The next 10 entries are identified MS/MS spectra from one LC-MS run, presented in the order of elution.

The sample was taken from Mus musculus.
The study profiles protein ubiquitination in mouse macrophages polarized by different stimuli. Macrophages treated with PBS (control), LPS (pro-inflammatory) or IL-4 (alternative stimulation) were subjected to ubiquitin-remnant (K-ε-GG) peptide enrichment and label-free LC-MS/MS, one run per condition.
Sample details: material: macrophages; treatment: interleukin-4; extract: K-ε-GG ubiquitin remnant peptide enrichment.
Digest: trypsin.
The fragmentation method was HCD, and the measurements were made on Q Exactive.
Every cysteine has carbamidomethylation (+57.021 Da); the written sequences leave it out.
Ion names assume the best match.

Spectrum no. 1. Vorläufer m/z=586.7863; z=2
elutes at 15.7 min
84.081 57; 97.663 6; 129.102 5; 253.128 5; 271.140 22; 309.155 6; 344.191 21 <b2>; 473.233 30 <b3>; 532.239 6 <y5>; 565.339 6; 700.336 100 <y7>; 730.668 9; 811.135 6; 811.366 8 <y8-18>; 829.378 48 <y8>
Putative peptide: TK[GG]EPAGENGR
Confidence: fairly high
Monoisotopic mass: 1171.5582 Da
Protein's organism: Mus musculus

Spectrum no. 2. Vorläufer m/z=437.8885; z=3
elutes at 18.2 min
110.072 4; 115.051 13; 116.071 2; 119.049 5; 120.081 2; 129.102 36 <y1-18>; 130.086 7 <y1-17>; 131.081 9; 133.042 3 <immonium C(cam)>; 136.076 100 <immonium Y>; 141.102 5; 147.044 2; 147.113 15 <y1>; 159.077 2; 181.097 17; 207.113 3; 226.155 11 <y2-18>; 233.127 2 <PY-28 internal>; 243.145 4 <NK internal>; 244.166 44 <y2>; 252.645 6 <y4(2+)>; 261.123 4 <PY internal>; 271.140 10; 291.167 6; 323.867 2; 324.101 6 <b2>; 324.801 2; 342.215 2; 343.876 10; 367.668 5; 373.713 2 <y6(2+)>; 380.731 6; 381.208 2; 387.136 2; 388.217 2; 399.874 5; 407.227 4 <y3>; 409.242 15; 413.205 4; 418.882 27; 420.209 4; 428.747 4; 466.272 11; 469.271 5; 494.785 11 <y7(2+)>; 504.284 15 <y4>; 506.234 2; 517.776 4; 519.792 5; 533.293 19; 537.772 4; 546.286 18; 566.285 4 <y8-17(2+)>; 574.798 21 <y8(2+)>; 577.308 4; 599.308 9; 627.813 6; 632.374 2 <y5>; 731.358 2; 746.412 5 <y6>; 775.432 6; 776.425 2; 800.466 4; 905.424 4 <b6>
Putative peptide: YCK[GG]NKPYPK
Confidence: fairly high
Other candidates: YCKNK[GG]PYPK (very low)
The doubt is over which residue is modified.
Monoisotopic mass: 1310.6441 Da

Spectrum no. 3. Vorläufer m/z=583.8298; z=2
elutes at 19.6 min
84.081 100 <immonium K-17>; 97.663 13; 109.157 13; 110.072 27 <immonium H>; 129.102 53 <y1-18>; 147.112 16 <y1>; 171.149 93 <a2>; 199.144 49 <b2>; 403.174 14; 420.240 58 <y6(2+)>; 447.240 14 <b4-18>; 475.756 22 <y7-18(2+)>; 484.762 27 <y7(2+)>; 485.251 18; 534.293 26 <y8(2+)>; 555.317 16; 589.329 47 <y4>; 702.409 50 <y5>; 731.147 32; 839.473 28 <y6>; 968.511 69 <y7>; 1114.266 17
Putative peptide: VVEHLEK[GG]AK
Confidence: high
Monoisotopic mass: 1165.6455 Da

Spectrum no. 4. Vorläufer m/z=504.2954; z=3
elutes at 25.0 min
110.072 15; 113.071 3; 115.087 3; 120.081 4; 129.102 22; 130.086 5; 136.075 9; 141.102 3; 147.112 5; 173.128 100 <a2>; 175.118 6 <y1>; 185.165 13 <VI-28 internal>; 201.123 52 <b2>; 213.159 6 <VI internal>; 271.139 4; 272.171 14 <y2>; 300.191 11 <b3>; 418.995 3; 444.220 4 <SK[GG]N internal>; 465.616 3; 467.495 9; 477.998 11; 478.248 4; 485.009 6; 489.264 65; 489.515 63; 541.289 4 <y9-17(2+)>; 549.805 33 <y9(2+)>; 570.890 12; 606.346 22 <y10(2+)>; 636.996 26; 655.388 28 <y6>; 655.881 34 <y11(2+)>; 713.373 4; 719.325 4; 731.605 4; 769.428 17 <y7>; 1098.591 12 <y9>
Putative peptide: TVVISK[GG]NPSAKPR
Confidence: fairly high
Monoisotopic mass: 1509.8627 Da
Protein's organism: Mus musculus

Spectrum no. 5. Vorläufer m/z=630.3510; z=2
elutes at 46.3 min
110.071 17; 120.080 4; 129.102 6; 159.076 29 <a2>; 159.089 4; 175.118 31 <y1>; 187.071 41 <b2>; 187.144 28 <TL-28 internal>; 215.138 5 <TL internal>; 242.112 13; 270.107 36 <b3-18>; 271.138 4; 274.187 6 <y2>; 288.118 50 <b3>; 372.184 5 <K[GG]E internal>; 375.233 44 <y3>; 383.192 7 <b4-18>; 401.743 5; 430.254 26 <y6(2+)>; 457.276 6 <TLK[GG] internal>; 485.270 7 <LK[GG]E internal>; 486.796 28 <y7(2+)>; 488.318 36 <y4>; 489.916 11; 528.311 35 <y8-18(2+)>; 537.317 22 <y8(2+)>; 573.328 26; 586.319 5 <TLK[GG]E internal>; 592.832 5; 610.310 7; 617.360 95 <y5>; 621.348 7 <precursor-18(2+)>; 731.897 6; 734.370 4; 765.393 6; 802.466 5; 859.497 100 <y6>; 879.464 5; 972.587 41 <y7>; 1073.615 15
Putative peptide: DATLK[GG]ELTVR
Confidence: high
Monoisotopic mass: 1258.6881 Da
Protein's organism: Mus musculus

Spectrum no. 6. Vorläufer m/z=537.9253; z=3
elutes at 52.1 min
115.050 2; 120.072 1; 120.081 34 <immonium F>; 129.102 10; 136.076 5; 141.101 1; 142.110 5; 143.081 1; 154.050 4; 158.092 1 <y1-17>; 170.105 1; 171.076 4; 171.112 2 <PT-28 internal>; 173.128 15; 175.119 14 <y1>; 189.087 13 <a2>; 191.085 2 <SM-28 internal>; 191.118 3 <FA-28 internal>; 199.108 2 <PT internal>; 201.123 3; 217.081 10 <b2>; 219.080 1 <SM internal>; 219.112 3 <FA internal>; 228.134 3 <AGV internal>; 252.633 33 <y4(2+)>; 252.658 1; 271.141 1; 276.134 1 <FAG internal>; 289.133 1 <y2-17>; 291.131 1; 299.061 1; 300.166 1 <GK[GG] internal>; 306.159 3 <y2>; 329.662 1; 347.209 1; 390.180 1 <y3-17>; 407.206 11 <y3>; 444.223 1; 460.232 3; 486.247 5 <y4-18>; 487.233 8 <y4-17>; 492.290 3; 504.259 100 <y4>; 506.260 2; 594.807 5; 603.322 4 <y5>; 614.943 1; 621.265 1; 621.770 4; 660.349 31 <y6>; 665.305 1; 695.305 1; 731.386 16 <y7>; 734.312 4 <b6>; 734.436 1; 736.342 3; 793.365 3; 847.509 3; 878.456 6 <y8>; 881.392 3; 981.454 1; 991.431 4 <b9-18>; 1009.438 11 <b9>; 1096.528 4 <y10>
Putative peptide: SEGK[GG]SMFAGVPTMR
Confidence: high
Monoisotopic mass: 1610.7545 Da
Protein's organism: Mus musculus

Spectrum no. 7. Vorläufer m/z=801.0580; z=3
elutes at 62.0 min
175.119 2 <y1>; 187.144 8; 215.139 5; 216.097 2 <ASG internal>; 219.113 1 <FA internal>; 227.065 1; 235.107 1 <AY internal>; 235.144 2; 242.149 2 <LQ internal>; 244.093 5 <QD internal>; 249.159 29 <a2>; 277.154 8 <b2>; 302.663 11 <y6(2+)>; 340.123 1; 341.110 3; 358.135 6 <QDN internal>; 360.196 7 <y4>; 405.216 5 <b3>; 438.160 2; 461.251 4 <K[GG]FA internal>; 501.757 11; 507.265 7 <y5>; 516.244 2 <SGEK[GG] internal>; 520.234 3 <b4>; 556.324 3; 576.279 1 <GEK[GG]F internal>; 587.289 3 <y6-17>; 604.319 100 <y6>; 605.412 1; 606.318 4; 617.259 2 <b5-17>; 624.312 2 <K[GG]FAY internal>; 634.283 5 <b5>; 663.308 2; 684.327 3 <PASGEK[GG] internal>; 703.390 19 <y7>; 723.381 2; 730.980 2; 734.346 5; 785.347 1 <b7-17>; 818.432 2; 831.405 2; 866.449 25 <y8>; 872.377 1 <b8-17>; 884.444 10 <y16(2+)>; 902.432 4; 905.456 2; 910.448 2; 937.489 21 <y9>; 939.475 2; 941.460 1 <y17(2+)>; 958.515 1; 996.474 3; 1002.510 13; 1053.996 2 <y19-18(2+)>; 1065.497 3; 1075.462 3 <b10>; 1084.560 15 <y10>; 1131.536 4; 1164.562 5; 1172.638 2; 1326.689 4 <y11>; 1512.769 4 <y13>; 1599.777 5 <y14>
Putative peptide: YLQDNPASGEK[GG]FAYVPFGAGR
Confidence: high
Monoisotopic mass: 2400.1499 Da
Protein's organism: Mus musculus

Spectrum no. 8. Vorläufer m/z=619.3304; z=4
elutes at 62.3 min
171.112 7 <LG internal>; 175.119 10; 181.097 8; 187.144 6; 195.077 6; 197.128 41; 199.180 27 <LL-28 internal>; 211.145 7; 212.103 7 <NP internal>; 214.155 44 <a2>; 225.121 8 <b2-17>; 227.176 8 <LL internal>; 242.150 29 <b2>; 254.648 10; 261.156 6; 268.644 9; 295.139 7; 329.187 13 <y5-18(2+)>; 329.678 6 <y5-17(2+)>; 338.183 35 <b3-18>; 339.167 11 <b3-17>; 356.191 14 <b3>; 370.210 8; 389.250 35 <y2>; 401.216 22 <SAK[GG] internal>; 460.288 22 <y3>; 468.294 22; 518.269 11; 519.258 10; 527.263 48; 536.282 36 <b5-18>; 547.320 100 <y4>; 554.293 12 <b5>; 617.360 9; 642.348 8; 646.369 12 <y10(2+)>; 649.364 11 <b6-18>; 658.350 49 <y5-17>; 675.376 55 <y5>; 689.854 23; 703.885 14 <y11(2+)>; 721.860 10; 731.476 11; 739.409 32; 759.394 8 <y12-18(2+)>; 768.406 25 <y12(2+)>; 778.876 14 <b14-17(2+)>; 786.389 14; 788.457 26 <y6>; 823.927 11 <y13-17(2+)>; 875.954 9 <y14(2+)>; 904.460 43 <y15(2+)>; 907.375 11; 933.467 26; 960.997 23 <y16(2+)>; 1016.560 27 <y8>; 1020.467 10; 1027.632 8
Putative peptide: QINPTLGSQEDFKDLLQSAK[GG]K
Confidence: high
Monoisotopic mass: 2473.2813 Da
Protein's organism: Mus musculus

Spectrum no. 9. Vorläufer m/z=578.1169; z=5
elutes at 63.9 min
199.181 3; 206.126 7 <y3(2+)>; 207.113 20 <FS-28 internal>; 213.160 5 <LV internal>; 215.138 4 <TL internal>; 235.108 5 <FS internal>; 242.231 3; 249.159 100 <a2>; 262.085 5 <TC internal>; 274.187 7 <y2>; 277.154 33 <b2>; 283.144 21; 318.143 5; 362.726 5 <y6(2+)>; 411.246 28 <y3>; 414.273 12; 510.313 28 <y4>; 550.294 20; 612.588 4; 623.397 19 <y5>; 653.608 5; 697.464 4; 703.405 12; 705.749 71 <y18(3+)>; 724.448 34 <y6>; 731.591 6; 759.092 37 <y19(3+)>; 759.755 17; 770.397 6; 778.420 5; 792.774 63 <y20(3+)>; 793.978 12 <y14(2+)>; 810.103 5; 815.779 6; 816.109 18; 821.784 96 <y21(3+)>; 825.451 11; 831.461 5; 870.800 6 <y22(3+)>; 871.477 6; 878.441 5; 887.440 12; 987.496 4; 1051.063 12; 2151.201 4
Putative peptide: LYFSTCPFRQPLARPNTLTLVHVR
Confidence: fairly high
Monoisotopic mass: 2885.5487 Da
Protein's organism: Mus musculus

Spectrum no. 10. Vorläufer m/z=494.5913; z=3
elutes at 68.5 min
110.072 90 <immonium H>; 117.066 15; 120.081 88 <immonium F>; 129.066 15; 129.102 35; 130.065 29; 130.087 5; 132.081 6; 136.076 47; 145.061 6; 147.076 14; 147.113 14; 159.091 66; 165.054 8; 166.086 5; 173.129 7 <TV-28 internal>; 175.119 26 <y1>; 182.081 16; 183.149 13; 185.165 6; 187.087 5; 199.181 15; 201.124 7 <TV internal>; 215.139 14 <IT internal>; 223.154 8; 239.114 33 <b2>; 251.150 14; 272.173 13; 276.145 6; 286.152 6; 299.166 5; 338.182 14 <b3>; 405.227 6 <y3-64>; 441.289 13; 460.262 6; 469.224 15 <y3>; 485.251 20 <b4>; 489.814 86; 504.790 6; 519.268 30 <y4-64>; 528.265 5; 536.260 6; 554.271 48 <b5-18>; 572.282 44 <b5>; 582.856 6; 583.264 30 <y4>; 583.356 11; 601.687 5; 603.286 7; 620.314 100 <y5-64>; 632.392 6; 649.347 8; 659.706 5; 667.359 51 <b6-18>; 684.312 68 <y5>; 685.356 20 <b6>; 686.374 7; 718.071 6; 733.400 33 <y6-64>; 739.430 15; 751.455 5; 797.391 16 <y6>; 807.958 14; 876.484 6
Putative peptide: HTVFSIITNFM[Oxidation]R
Confidence: high
Monoisotopic mass: 1480.7497 Da
Protein's organism: Mus musculus